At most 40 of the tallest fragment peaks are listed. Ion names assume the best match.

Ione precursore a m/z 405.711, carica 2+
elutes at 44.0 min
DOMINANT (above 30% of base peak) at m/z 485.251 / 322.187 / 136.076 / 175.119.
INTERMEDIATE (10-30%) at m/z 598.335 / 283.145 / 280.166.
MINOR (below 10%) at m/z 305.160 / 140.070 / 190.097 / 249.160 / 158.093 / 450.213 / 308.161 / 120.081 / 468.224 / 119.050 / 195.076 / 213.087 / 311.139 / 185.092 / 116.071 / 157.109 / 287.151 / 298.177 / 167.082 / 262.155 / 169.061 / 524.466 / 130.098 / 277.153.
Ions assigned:
  485.251 y3
  322.187 y2
  136.076 immonium Y
  175.119 y1
  598.335 y4
  283.145 int. YF-CO
  305.160 y2-NH3
  249.160 int. IY-CO
  158.093 y1-NH3
  308.161 b3-H2O
  120.081 immonium F
  468.224 y3-NH3
  195.076 b2-H2O
  213.087 b2
  311.139 int. YF
  185.092 a2
  157.109 y1-H2O
  298.177 a3
  277.153 int. IY
Proposed sequence: [Gln->pyro-Glu]-QTIYFR
Reliability: near certain
Calculated monoisotopic mass: 809.4072 Da
Matched intensity: 89%
Backbone bonds with an ion: 4 of 5
From protein: Cell adhesion molecule 1 (CADM1, Q9BY67)
Precursor neutral mass: 809.407 Da

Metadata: Organism(s): Homo sapiens. Protease used: trypsin. The technique used to fragment the peptides was HCD.